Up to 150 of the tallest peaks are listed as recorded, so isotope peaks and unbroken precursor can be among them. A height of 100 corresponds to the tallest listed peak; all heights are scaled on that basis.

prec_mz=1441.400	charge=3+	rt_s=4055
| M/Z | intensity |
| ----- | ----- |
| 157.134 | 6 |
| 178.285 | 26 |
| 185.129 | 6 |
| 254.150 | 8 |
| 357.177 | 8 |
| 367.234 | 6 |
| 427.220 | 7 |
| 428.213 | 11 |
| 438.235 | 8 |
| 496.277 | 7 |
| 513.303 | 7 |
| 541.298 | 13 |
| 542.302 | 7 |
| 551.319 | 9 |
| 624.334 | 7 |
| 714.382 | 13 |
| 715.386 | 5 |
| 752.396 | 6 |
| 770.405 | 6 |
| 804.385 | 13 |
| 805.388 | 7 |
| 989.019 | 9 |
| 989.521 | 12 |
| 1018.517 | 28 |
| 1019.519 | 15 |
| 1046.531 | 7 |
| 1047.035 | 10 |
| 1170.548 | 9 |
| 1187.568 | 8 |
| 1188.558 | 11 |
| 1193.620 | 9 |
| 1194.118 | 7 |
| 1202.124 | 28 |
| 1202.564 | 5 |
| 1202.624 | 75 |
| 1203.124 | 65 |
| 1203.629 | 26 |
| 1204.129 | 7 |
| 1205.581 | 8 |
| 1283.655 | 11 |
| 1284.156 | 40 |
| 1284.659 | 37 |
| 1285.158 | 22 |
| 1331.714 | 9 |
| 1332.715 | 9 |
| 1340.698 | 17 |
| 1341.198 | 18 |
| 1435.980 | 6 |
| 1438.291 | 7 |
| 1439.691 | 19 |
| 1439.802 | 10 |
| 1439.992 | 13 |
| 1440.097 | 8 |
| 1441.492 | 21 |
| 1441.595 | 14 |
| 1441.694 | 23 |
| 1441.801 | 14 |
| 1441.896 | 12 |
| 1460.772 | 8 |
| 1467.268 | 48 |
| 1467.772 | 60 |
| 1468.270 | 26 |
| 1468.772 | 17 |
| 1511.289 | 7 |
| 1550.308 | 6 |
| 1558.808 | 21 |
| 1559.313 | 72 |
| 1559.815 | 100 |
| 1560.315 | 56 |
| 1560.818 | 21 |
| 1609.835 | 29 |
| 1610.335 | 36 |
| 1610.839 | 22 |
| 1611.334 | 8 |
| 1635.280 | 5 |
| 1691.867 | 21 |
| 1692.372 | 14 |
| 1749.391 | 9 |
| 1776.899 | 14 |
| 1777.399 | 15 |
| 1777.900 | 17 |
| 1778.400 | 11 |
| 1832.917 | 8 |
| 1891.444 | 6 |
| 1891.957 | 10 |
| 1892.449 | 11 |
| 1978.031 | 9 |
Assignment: AIENLTQGNYTPSPGVIYPTLDFLQEQ[Deamidated]SLITIREEEGGK
P(correct): 0.75
Alternative assignments: AIENLTQGNYTPSPGVIYPTLDFLQ[Deamidated]EQSLITIREEEGGK (0.10)
The peaks do not settle the modification site.
Taxon: Escherichia coli
Precursor neutral mass: 4321.178 Da
Peak assignments, assuming the first: {"804.385": "y7", "1018.517": "y9 +TI", "1331.714": "y12 +SLI", "1460.772": "y13 +Q[Deamidated]", "1978.031": "y17", "1047.035": "y18^2 +D", "1202.624": "y21^2 +PTL", "1284.156": "y22^2 +Y", "1340.698": "y23^2 +I", "1467.268": "y26^2 +PGV", "1559.313": "y28^2 +PS", "1609.835": "y29^2 +T", "1776.899": "y32^2 +GNY", "1891.444": "y34^2 +TQ", "185.129": "b2 +AI", "428.213": "b4 +EN", "541.298": "b5 +L", "770.405": "b7 +TQ", "1205.581": "b11", "1193.620": "y21-H2O^2", "1550.308": "y28-H2O^2", "624.334": "b6-H2O", "752.396": "b7-H2O", "1187.568": "b11-H2O", "1188.558": "b11-NH3", "157.134": "a2", "513.303": "a5", "254.150": "int. PGV", "357.177": "int. IEN", "367.234": "int. PGVI", "427.220": "int. PTLD", "438.235": "int. PSPGV", "551.319": "int. PSPGVI", "542.302": "b5+i", "805.388": "y7+i", "1019.519": "y9+i", "1194.118": "y21-H2O^2+i", "1203.124": "y21^2+i", "1203.629": "y21^2+2i", "1204.129": "y21^2+3i", "1284.659": "y22^2+i", "1285.158": "y22^2+2i", "1332.715": "y12+i", "1341.198": "y23^2+i", "1467.772": "y26^2+i", "1468.270": "y26^2+2i", "1468.772": "y26^2+3i", "1559.815": "y28^2+i", "1560.315": "y28^2+2i", "1560.818": "y28^2+3i", "1610.335": "y29^2+i", "1610.839": "y29^2+2i", "1611.334": "y29^2+3i", "1777.399": "y32^2+i", "1777.900": "y32^2+2i", "1778.400": "y32^2+3i", "1891.957": "y34^2+i", "1892.449": "y34^2+2i"}

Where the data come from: Sample species: Escherichia coli. The protease here was trypsin. Acquired on Orbitrap Fusion Lumos.